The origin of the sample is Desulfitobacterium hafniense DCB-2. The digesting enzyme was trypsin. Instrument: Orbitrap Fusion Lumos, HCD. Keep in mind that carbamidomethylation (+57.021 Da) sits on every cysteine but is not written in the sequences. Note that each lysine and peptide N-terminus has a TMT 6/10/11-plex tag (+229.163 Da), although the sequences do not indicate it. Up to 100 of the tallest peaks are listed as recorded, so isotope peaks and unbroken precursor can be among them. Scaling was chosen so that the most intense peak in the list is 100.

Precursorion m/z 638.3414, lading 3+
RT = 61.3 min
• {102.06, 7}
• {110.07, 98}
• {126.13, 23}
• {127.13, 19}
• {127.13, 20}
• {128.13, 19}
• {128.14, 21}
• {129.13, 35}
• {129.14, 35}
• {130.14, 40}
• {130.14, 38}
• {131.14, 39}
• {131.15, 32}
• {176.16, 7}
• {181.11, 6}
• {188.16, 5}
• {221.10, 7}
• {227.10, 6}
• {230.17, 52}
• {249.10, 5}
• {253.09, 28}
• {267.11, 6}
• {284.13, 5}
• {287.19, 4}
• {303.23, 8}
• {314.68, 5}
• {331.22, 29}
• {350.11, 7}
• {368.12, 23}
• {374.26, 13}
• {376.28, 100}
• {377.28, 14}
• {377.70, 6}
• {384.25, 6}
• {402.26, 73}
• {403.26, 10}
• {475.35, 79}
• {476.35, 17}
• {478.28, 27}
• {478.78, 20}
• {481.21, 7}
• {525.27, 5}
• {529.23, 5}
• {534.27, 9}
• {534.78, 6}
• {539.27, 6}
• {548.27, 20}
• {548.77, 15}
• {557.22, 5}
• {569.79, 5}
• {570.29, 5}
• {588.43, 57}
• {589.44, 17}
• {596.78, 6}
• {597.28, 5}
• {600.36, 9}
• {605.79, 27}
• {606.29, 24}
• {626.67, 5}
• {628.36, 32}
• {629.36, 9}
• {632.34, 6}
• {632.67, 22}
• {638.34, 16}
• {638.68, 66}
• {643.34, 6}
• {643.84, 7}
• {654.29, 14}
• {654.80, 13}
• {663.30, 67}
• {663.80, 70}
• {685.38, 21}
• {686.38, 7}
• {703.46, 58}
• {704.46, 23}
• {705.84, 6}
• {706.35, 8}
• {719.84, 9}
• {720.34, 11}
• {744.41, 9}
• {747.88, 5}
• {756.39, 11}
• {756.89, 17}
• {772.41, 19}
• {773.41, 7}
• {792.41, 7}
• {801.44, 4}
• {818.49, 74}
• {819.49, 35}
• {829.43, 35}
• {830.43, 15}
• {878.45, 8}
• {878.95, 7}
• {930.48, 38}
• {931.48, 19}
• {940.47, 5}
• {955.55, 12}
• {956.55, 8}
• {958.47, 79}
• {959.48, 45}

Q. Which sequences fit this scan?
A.
* TAPEGSGEHDDLVK (prob. 99%)

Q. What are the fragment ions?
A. 102.06 [imm. E], 110.07 [imm. H], 126.13 [reporter ion], 127.13 [reporter ion], 127.13 [reporter ion], 128.13 [reporter ion], 128.14 [reporter ion], 129.13 [reporter ion], 129.14 [reporter ion], 130.14 [reporter ion], 130.14 [reporter ion], 131.14 [reporter ion], 131.15 [reporter ion], 227.10 [int PE], 230.17 [cleaved tag], 249.10 [int EH-18], 253.09 [int HD], 267.11 [int EH], 284.13 [int PEG], 303.23 [a1], 331.22 [b1], 368.12 [int HDD], 374.26 [a2], 376.28 [y1], 377.28 [y1 M+1], 384.25 [b2-18], 402.26 [b2], 403.26 [b2 M+1], 475.35 [y2], 476.35 [y2 M+1], 478.28 [y6^2+], 478.78 [y6^2+ M+1], 481.21 [int HDDL], 539.27 [b9-18^2+], 548.27 [b9^2+], 548.77 [b9^2+ M+1], 557.22 [int PEGSGE], 588.43 [y3], 589.44 [y3 M+1], 596.78 [b10-18^2+], 597.28 [b10-18^2+ M+1], 600.36 [a4], 605.79 [b10^2+], 606.29 [b10^2+ M+1], 628.36 [b4], 629.36 [b4 M+1], 632.34 [prec-18^3+], 632.67 [prec-17^3+], 638.34 [prec^3+], 643.34 [y10^2+], 643.84 [y10^2+ M+1], 654.29 [b11-18^2+], 654.80 [b11-18^2+ M+1], 663.30 [b11^2+], 663.80 [b11^2+ M+1], 685.38 [b5], 686.38 [b5 M+1], 703.46 [y4], 704.46 [y4 M+1], 719.84 [b12^2+], 720.34 [b12^2+ M+1], 744.41 [a6], 756.39 [y12^2+], 756.89 [y12^2+ M+1], 772.41 [b6], 773.41 [b6 M+1], 801.44 [a7], 818.49 [y5], 819.49 [y5 M+1], 829.43 [b7], 830.43 [b7 M+1], 930.48 [a8], 931.48 [a8 M+1], 940.47 [b8-18], 955.55 [y6], 956.55 [y6 M+1], 958.47 [b8], 959.48 [b8 M+1]

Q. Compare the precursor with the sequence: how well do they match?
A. The m/z calculates to 638.3387, so the error is +4.2 ppm.

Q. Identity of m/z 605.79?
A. The signal at m/z 605.79 corresponds to b10^2+, namely the first 10 residues (TAPEGSGEHD), charge 2+.